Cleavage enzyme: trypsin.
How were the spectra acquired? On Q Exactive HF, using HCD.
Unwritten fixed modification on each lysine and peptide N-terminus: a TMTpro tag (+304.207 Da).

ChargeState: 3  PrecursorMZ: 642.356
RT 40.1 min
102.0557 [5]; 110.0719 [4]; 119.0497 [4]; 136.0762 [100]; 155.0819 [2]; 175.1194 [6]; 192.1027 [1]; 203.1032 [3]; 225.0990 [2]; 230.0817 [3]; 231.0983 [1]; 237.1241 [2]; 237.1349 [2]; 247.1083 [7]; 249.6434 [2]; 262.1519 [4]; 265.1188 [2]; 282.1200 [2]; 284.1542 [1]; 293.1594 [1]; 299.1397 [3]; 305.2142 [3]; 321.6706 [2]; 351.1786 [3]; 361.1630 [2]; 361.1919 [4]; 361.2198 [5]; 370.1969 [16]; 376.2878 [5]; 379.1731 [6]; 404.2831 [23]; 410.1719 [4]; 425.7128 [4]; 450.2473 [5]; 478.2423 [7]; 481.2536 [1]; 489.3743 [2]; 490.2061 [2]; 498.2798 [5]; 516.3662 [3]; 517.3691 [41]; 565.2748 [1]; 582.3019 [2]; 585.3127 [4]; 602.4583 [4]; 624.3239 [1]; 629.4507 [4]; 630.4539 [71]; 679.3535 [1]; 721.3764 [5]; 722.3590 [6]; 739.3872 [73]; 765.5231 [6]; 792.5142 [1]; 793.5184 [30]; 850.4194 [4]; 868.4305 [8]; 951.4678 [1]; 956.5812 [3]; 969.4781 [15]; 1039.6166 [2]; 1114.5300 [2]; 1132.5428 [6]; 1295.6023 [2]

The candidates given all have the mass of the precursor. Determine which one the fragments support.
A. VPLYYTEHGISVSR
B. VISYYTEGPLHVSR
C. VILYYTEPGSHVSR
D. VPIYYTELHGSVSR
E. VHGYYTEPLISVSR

Candidate C.

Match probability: 99%
Peak labels: Imm-Y = 136.0762, y7 = 739.3872, b3 = 630.4539, b2 = 517.3691, b4 = 793.5184, b1 = 404.2831, y7++ = 370.1969, y9 = 969.4781, y8 = 868.4305, int YT-H2O = 247.1083, int PGSHV = 478.2423, a4 = 765.5231, int PGSH = 379.1731, y10 = 1132.5428, y7-NH3 = 722.3590, y1 = 175.1194, Imm-E = 102.0557, y3 = 361.2198, a1 = 376.2878, y4 = 498.2798, y7-H2O = 721.3764, y5 = 585.3127, y2 = 262.1519, Imm-H = 110.0719, a3 = 602.4583, y8-H2O = 850.4194, y7-H2O++ = 361.1919, y8-H2O++ = 425.7128, b5 = 956.5812, cleaved tag = 305.2142, int TE-CO = 203.1032, int HV = 237.1349, y4++ = 249.6434, a2 = 489.3743, b6-H2O = 1039.6166, int GSH = 282.1200, y6++ = 321.6706, int PG = 155.0819, int SH = 225.0990, int YT-CO = 237.1241, y11 = 1295.6023, y10-H2O = 1114.5300, int YT = 265.1188, y4-NH3 = 481.2536, y6-H2O = 624.3239, int TE = 231.0983, y5++ = 293.1594, y5-H2O++ = 284.1542, y9-H2O = 951.4678, int PGSHVS = 565.2748